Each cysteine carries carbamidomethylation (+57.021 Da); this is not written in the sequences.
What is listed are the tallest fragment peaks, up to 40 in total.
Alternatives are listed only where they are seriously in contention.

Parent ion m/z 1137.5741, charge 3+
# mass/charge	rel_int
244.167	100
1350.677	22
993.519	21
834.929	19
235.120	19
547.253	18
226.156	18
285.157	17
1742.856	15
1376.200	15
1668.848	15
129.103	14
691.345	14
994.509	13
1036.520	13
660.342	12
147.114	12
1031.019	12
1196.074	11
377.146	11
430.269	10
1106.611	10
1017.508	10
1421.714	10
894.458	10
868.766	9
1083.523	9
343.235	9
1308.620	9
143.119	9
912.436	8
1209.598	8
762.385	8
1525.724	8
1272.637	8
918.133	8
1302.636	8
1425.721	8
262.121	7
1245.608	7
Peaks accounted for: 129.103 y1-18 | 143.119 a2 | 147.114 y1 | 226.156 y2-18 | 235.120 internal-PH | 244.167 y2 | 262.121 internal-NF | 285.157 b3 | 343.235 y3 | 377.146 internal-NFD | 430.269 y4 | 547.253 b5 | 660.342 b6 | 691.345 internal-PHVIED | 834.929 y16^2 | 894.458 b8 | 993.519 b9 | 1031.019 y20^2 | 1036.520 y10 | 1106.611 b10 | 1209.598 y23^2 | 1272.637 y12 | 1302.636 b25^2 | 1350.677 b12 | 1376.200 y26^2 | 1421.714 b13 | 1525.724 b29-18^2 | 1668.848 y16 | 1742.856 b16
Sequences that fit:
  GINFDLPHVIEDAPSHPGIEHVGGDMFVSVPK, probability 99%
Mods: none
Chemical formula: C154H232N40O46S
Calculated mass: 3409.6765 Da
Intensity explained: 82%
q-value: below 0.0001
Precursor neutral mass: 3409.700 Da
Residues the ladder does not order: G1-N3, F4-D5, P7-H8, E11-D12, P14-H16, P17-E20, H21-V22, G23-D25, M26-V28

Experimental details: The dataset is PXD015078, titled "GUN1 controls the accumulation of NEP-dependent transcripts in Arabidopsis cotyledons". Sample species: Arabidopsis thaliana. Soluble proteins from ground 6 DAS seedlings in HEPES buffer, short SDS-PAGE, in-gel trypsin digestion; nanoLC on a 40 cm C18 column, 60 min gradient, Q Exactive HF DDA (top 30). Sample conditions: strain: Col-0; genotype: wild type; material: seedlings (cotyledons); treatment: lincomycin; time: 6 days after sowing; extract: soluble protein fraction. Digest: trypsin.